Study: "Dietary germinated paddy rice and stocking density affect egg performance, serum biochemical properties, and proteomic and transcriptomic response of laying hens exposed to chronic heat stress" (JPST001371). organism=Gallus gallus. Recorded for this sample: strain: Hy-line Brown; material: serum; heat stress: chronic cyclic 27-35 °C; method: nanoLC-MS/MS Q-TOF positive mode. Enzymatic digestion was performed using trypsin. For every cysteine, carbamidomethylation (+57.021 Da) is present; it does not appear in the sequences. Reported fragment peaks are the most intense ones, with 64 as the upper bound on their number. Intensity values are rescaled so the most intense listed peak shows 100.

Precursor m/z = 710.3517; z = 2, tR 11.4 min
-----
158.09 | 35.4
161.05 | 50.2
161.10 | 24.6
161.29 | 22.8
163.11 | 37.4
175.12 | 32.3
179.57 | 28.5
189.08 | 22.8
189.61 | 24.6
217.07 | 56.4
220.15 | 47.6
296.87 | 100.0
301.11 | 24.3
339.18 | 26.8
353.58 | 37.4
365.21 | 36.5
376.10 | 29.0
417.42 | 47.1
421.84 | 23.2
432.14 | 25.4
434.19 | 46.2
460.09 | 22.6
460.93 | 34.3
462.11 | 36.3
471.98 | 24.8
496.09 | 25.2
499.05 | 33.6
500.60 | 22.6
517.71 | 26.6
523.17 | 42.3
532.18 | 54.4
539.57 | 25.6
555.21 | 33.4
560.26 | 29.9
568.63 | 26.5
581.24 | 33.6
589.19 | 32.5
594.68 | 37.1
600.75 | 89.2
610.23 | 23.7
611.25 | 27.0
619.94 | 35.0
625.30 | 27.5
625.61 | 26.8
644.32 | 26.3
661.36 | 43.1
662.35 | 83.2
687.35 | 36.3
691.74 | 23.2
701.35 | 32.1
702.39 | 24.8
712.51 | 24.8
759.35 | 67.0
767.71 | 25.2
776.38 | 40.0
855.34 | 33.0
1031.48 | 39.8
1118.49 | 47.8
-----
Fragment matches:
mz,ion
175.12,y1 +R
661.36,y6
776.38,y7 +D
644.32,b6
759.35,b7 +D
1031.48,b10 +GQS
158.09,y1-NH3
701.35,prec-H2O^2
Rank 1: ATISRDDGQSTLR, 0.90
Mods: none | Formula: C56H98N20O23 | Matched intensity: 15% | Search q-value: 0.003 | Protein: VH1 protein (VH1, A2N887) | Protein's organism: Gallus gallus | Neutral mass: 1418.689 Da | Order not fixed by the main ion series: A1-D6, G8-S10, T11-L12